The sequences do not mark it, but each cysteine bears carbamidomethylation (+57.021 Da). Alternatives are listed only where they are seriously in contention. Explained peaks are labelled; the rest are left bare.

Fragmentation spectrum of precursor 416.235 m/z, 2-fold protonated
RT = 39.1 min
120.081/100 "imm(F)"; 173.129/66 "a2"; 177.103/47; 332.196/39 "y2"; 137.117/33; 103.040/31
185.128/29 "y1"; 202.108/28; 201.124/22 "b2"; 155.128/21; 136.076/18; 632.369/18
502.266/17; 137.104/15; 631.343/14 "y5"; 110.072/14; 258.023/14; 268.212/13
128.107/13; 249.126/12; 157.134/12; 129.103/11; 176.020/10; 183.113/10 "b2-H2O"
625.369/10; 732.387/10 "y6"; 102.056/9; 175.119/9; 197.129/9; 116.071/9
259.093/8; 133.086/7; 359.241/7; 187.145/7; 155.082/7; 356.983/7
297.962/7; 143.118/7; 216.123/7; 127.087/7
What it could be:
* VTAIDFR[Label:13C(6)15N(4)]: strong
Mods: a heavy SILAC label on R7 | Calculated mass: 830.4526 Da | Cleavages seen: 4 of 6 | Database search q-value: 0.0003 | Precursor neutral mass: 830.455 Da

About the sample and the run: Sample details: organism: Homo sapiens; hepatitis C virus; strain: Huh7.5; material: cell lysate streptavidin pull-down; extract: biotinylated proteins, streptavidin enrichment, in-gel trypsin digest. The digesting enzyme was trypsin. Mass spectrometer Q Exactive, fragmentation HCD.